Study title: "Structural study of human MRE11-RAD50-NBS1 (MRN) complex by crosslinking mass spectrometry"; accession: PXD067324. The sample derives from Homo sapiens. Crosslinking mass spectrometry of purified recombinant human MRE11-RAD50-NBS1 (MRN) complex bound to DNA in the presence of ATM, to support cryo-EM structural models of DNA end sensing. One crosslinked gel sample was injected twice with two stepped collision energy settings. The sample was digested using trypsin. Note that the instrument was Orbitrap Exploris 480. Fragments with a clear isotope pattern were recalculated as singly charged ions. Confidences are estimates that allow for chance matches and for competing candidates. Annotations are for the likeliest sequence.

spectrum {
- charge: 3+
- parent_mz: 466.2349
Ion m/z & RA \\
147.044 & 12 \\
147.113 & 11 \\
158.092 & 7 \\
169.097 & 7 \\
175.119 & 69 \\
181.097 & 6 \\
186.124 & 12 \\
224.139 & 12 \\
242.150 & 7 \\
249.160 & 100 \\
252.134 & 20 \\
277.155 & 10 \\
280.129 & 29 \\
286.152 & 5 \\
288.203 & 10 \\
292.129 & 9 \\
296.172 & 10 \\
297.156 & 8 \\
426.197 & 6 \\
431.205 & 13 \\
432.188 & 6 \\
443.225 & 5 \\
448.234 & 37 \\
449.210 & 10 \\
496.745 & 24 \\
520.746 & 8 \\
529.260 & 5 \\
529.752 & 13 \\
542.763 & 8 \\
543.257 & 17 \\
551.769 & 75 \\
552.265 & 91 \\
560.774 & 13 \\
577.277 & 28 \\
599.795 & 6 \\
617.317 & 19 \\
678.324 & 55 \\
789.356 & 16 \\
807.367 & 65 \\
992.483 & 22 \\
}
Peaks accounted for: y1 175.12; y2 288.20; y3 448.23; y4 577.28; y5 678.32; y6 807.37; y7 992.48; y7^2 496.75; y8^2 560.77; y9^2 617.32; b2 277.16; y1-NH3 158.09; y3-NH3 431.21; y6-H2O 789.36; y8-H2O^2 551.77; y8-NH3^2 552.27; a2 249.16; internal IQ 242.15; internal QK[Carbamidomethyl]E 443.23
Top hit: YIQK[Carbamidomethyl]ETEC[Carbamidomethyl]LR
Estimated confidence: 90%
Modifications: carbamidomethylation on K4 and carbamidomethylation on C8
Error: +0.9 ppm
Matched intensity: 75%
Cleavages seen: 9 of 9
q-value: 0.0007
Protein: Serine-protein kinase ATM (ATM, Q13315)
Position in protein: 67-76
Precursor neutral mass: 1395.683 Da